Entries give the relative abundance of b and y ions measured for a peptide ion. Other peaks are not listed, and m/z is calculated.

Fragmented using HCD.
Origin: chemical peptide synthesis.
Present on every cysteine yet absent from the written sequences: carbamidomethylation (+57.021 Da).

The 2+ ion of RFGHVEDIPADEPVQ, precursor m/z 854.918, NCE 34
    [147.076,479] = y1
    [246.145,166] = y2
    [304.177,18] = b2
    [343.198,527] = y3
    [361.198,18] = b3
    [421.201,258] = b7++
    [472.240,20] = y4
    [477.743,96] = b8++
    [498.257,62] = b4
    [526.270,55] = b9++
    [561.788,18] = b10++
    [597.326,64] = b5
    [619.302,101] = b11++
    [658.304,4] = y6
    [674.823,13] = y12++
    [683.823,47] = b12++
    [726.368,78] = b6
    [732.349,25] = b13++
    [755.357,84] = y7
    [781.884,3] = b14++
    [841.395,1000] = b7
    [868.441,6] = y8
    [954.479,416] = b8
    [1051.532,11] = b9
    [1122.569,79] = b10
    [1237.596,468] = b11
    [1348.638,10] = y12
    [1366.639,305] = b12
    [1562.760,20] = b14

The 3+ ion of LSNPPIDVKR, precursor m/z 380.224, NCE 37
    [175.119,426] = y1
    [201.123,171] = b2
    [201.645,125] = y3++
    [303.214,178] = y2
    [315.166,22] = b3
    [315.700,24] = y5++
    [364.227,436] = y6++
    [402.282,382] = y3
    [412.219,73] = b4
    [412.753,314] = y7++
    [517.309,463] = y4
    [630.393,346] = y5
    [727.446,1000] = y6
    [824.499,207] = y7

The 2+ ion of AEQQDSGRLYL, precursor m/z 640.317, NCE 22
    [132.102,87] = y1
    [201.087,256] = b2
    [295.165,472] = y2
    [329.146,309] = b3
    [408.249,72] = y3
    [436.696,139] = b8++
    [457.204,162] = b4
    [476.248,16] = y8++
    [493.239,517] = b9++
    [540.278,949] = y9++
    [564.350,40] = y4
    [572.231,153] = b5
    [574.770,1000] = b10++
    [604.799,82] = y10++
    [621.372,174] = y5
    [659.263,59] = b6
    [708.404,308] = y6
    [716.285,14] = b7
    [823.431,506] = y7
    [872.386,175] = b8
    [951.489,497] = y8
    [985.470,667] = b9
    [1079.548,188] = y9
    [1148.533,81] = b10

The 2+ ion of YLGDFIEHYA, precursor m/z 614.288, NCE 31
    [253.118,75] = y2
    [277.155,303] = b2
    [334.176,53] = b3
    [390.177,466] = y3
    [449.203,42] = b4
    [519.220,206] = y4
    [532.756,12] = y9++
    [596.271,19] = b5
    [632.304,111] = y5
    [779.372,176] = y6
    [894.399,72] = y7
    [951.421,1000] = y8
    [975.457,81] = b8
    [1064.505,223] = y9

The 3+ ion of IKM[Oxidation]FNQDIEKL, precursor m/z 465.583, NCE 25
    [132.102,148] = y1
    [195.114,17] = b3++
    [242.186,113] = b2
    [251.665,70] = y4++
    [260.197,320] = y2
    [309.179,25] = y5++
    [373.208,47] = y6++
    [389.239,437] = y3
    [389.699,147] = b6++
    [447.213,280] = b7++
    [502.324,506] = y4
    [503.755,23] = b8++
    [503.764,23] = y8++
    [536.290,112] = b4
    [568.276,23] = b9++
    [577.282,72] = y9++
    [617.350,756] = y5
    [632.324,88] = b10++
    [641.329,1000] = y10++
    [650.333,150] = b5
    [745.409,119] = y6
    [778.392,37] = b6
    [893.419,157] = b7
    [1006.503,31] = b8
    [1006.520,31] = y8
    [1135.545,40] = b9
    [1153.556,20] = y9

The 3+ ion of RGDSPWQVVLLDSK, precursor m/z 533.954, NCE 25
    [147.113,18] = y1
    [234.145,215] = y2
    [257.124,241] = b5++
    [288.174,15] = y5++
    [329.157,34] = b3
    [337.708,98] = y6++
    [349.172,198] = y3
    [350.164,973] = b6++
    [387.242,57] = y7++
    [414.193,604] = b7++
    [416.189,475] = b4
    [451.271,52] = y8++
    [462.256,391] = y4
    [463.728,465] = b8++
    [513.242,250] = b5
    [569.804,43] = b10++
    [575.340,753] = y5
    [592.837,8] = y10++
    [626.346,4] = b11++
    [674.408,1000] = y6
    [699.321,541] = b6
    [727.375,53] = b13++
    [773.477,905] = y7
    [827.379,542] = b7
    [901.535,257] = y8
    [926.448,228] = b8
    [1025.516,52] = b9
    [1087.615,17] = y9
    [1138.600,14] = b10

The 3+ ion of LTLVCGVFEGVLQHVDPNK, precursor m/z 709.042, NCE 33
    [147.113,89] = y1
    [215.139,531] = b2
    [261.156,121] = y2
    [328.223,121] = b3
    [358.208,1000] = y3
    [427.292,96] = b4
    [473.235,224] = y4
    [553.801,80] = y10++
    [572.304,95] = y5
    [618.323,53] = y11++
    [691.857,164] = y12++
    [709.363,467] = y6
    [769.902,188] = y14++
    [837.421,149] = y7
    [849.917,419] = y15++
    [899.451,183] = y16++
    [950.505,314] = y8
    [955.993,70] = y17++
    [1106.595,342] = y10
    [1235.638,124] = y11
    [1382.706,255] = y12